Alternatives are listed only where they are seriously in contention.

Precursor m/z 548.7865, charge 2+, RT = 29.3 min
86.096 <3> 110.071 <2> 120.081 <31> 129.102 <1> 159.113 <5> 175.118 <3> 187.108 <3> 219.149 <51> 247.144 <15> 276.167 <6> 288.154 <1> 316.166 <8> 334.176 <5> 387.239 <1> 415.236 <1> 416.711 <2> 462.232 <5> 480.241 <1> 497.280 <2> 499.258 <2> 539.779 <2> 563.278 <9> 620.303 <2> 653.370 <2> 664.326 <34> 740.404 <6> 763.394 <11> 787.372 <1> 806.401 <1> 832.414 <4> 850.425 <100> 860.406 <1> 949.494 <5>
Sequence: FVSVTTGETR
Estimated probability: 99%
Chemical formula: C47H77N13O17
Theoretical neutral mass: 1095.5560 Da
Precursor error: +2.2 ppm
Bond coverage: 8 of 9
From protein: Serine/threonine-protein kinase ROP18 (ROP18, Q2PAY2)
Residues: 241-250
Taxon: Toxoplasma gondii
Measured neutral mass: 1095.558 Da
Order not fixed by the main ion series: G7-E8
Explained peaks:
ion	m/z
y1	175.118
y2	276.167
y4	462.232
y5	563.278
y6	664.326
y7	763.394
y8	850.425
y9	949.494
b2	247.144
b3	334.176
y8-H2O	832.414
y8-H2O^2+	416.711
b3-H2O	316.166
b4-H2O	415.236
a2	219.149
p-H2O^2+	539.779
int(VS-CO)	159.113
int(VS)	187.108
int(SVT)	288.154
F immonium	120.081

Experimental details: The sample was taken from Toxoplasma gondii ME49. Digestion was done with trypsin. The instrument was Orbitrap Eclipse.